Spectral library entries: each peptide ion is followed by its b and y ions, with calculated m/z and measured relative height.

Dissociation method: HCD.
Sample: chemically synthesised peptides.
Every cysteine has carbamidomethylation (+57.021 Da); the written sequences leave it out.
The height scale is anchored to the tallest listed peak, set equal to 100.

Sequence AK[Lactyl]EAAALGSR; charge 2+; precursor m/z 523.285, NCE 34
175.119 10 y1
262.151 2 y2
272.160 31 b2
319.172 10 y3
401.203 14 b3
432.257 8 y4
472.240 3 b4
487.767 4 y9++
503.294 15 y5
543.277 1 b5
574.331 23 y6
614.314 1 b6
645.368 49 y7
727.398 1 b7
774.410 100 y8
784.420 1 b8
974.527 1 y9

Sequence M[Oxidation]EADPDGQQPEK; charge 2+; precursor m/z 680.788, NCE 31
147.113 100 y1
276.155 60 y2
277.085 36 b2
348.122 27 b3
373.208 47 y3
463.149 19 b4
501.267 7 y4
542.749 5 y10++
629.325 1 y5
686.347 25 y6
801.374 10 y7
860.309 4 b8
898.427 66 y8
988.368 6 b9
1013.453 18 y9
1084.491 56 y10
1213.533 14 y11

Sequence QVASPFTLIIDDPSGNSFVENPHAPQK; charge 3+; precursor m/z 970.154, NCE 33
138.089 7 y2++
147.113 9 y1
228.134 42 b2
275.171 6 y2
290.664 3 y5++
299.171 33 b3
372.224 100 y3
386.203 16 b4
443.261 38 y4
460.733 2 y8++
483.256 3 b5
510.267 5 y9++
580.320 15 y5
627.317 3 y11++
630.325 3 b6
677.373 72 y6
712.849 3 y13++
731.372 3 b7
756.365 2 y14++
791.416 25 y7
804.892 37 y15++
844.456 7 b8
862.405 5 y16++
919.919 5 y17++
920.458 38 y8
957.540 5 b9
976.461 7 y18++
1019.527 33 y9
1033.003 6 y19++
1089.545 3 y20++
1140.069 4 y21++
1166.595 19 y10
1253.627 22 y11
1262.129 3 y23++
1300.678 4 b12
1367.670 7 y12
1424.692 11 y13
1511.724 8 y14
1608.776 42 y15
1723.803 9 y16
1838.830 12 y17
1951.914 10 y18

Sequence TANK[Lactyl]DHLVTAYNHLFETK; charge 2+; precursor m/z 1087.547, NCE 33
147.113 15 y1
173.092 12 b2
248.160 50 y2
377.203 21 y3
487.251 28 b4
524.271 100 y4
602.278 25 b5
637.356 50 y5
739.337 98 b6
769.373 76 b13++
774.414 26 y6
825.915 31 b14++
852.421 100 b7
888.457 21 y7
899.450 31 b15++
951.489 89 b8
963.971 30 b16++
1014.495 14 b17++
1051.521 31 y8
1052.537 24 b9
1122.558 31 y9
1123.574 41 b10
1223.605 69 y10
1286.638 28 b11
1322.674 84 y11
1400.680 83 b12
1435.758 36 y12
1537.739 22 b13
1572.817 26 y13
1650.823 20 b14

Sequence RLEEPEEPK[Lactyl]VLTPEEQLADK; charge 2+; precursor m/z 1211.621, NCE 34
147.113 29 y1
262.140 36 y2
333.177 40 y3
399.235 18 b3
446.261 19 y4
528.278 34 b4
574.320 18 y5
703.362 16 y6
747.396 18 b12++
883.416 93 b7
929.457 100 y8
1030.505 23 y9
1143.589 18 y10
1180.584 32 b9
1279.653 36 b10
1392.737 32 b11
1493.785 63 b12

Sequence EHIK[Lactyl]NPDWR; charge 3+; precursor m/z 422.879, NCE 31
175.119 48 y1
267.109 42 b2
287.143 61 y4++
290.658 2 b4++
344.164 11 y5++
347.680 2 b5++
361.198 100 y2
380.193 21 b3
476.225 31 y3
573.278 60 y4
580.309 21 b4
687.321 4 y5
694.352 11 b5

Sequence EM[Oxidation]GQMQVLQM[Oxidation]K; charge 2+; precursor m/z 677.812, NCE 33
147.113 73 y1
277.085 33 b2
294.148 78 y2
422.207 37 y3
462.165 9 b4
511.262 8 y8++
535.291 89 y4
634.359 46 y5
762.418 28 y6
893.458 63 y7
1078.538 100 y9